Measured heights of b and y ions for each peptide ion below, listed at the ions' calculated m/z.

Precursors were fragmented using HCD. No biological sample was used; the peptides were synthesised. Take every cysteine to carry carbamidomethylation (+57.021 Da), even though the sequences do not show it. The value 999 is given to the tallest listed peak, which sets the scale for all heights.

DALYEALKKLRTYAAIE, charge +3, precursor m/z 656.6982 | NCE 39
148.060 999 "y1"
187.071 490 "b2"
261.145 210 "y2"
300.155 539 "b3"
463.219 80 "b4"
592.261 70 "b5"
651.382 20 "b11(2+)"
663.298 70 "b6"
688.917 10 "y12(2+)"
753.438 20 "y13(2+)"
783.438 50 "b13(2+)"
818.956 140 "b14(2+)"
823.431 20 "y7"
834.970 30 "y14(2+)"
854.475 180 "b15(2+)"
891.512 10 "y15(2+)"
911.017 10 "b16(2+)"
936.515 40 "y8"
1064.610 50 "y9"
1192.705 30 "y10"

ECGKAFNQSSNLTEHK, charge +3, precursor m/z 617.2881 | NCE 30
147.113 245 "y1"
284.172 387 "y2"
290.081 184 "b2"
413.214 102 "y3"
414.714 245 "y7(2+)"
458.230 102 "y8(2+)"
514.262 571 "y4"
627.346 285 "y5"
688.334 61 "y12(2+)"
693.302 102 "b6"
741.389 652 "y6"
780.892 754 "y14(2+)"
807.345 82 "b7"
828.421 897 "y7"
860.907 285 "y15(2+)"
915.453 999 "y8"

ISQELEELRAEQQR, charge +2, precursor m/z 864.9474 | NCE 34
175.119 999 "y1"
303.178 222 "y2"
329.182 111 "b3"
431.236 777 "y3"
450.754 777 "y7(2+)"
458.225 555 "b4"
515.275 666 "y8(2+)"
560.279 222 "y4"
631.316 555 "y5"
636.339 888 "y10(2+)"
700.860 111 "y11(2+)"
764.889 222 "y12(2+)"
808.405 444 "y13(2+)"
900.501 111 "y7"
1098.579 333 "b9"
1298.659 333 "b11"
1554.776 222 "b13"

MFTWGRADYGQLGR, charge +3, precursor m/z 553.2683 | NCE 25
279.116 120 "b2"
345.224 10 "y3"
380.164 40 "b3"
530.305 20 "y5"
546.781 140 "y10(2+)"
639.821 260 "y11(2+)"
690.344 999 "y12(2+)"
693.368 40 "y6"
763.879 340 "y13(2+)"

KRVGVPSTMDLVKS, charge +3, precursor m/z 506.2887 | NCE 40
106.050 132 "y1"
221.150 19 "b4(2+)"
234.145 698 "y2"
270.684 94 "b5(2+)"
285.203 94 "b2"
319.211 113 "b6(2+)"
333.213 113 "y3"
362.727 57 "b7(2+)"
384.272 75 "b3"
413.251 38 "b8(2+)"
441.293 226 "b4"
446.297 75 "y4"
489.252 19 "y9(2+)"
536.284 207 "b10(2+)"
540.362 999 "b5"
561.324 151 "y5"
592.826 38 "b11(2+)"
637.414 19 "b6"
692.365 75 "y6"
724.446 75 "b7"
793.412 94 "y7"
825.494 38 "b8"
880.444 94 "y8"
977.497 19 "y9"
1071.562 189 "b10"

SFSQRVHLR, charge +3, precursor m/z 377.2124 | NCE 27
175.119 50 "y1"
235.108 40 "b2"
288.203 20 "y2"
340.719 10 "y5(2+)"
404.749 50 "y6(2+)"
425.262 20 "y3"
448.265 999 "y7(2+)"
521.799 160 "y8(2+)"
524.330 20 "y4"